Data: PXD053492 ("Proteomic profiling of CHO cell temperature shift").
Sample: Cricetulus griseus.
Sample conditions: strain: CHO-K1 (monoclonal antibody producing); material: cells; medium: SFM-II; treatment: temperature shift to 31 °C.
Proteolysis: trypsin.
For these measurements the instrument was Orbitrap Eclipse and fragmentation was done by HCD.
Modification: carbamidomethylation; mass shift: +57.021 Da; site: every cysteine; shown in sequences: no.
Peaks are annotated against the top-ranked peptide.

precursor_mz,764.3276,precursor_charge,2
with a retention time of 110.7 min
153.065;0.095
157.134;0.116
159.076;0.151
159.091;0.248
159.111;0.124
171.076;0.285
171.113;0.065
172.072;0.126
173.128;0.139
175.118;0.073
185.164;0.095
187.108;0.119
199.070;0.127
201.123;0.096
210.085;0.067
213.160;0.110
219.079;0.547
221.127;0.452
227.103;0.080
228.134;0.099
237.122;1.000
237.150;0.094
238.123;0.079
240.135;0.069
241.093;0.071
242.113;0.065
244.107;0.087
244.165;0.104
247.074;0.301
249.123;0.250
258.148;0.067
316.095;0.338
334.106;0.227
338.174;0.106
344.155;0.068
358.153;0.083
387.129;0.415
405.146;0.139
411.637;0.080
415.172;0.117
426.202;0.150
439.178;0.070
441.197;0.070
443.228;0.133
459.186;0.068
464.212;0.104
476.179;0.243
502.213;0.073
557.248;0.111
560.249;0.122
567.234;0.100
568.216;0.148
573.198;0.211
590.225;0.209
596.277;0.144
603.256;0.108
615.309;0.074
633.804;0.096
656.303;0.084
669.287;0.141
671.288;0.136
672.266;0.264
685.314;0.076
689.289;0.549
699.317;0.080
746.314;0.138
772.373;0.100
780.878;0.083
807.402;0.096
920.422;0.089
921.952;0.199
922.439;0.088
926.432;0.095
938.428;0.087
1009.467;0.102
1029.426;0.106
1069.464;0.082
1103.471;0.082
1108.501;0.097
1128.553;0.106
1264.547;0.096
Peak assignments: 237.122 = y2, 338.174 = y3, 596.277 = y6, 938.428 = y9, 247.074 = b2, 334.106 = b3, 405.146 = b4, 476.179 = b5, 590.225 = b6, 689.289 = b7, 746.314 = b8, 1103.471 = b11, 464.212 = y5-H2O, 920.422 = y9-H2O, 1264.547 = y13-NH3, 316.095 = b3-H2O, 387.129 = b4-H2O, 573.198 = b6-NH3, 671.288 = b7-H2O, 672.266 = b7-NH3, 1029.426 = b10-NH3, 219.079 = a2, 159.076 = int SA, 172.072 = int NG, 221.127 = int TF-CO, 244.107 = int GW, 249.123 = int TF, 344.155 = int SAAN, 358.153 = int GWN, 415.172 = int GWNG, 159.091 = immonium W
Top candidate: DMSAANVGWNGSTFA
ID confidence: 99%
PTMs: none; Elemental formula: C65H94N18O23S; Mass error: -3.5 ppm; Share of listed intensity explained: 58%; Bonds covered: 11 of 14; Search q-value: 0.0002; Source protein: Macrophage migration inhibitory factor (Mif, G3HY08); Precursor neutral mass: 1526.641 Da; Cleavage: one end was not made by the enzyme; Residues whose order the peaks leave open: D1-M2, N10-G11, F14-A15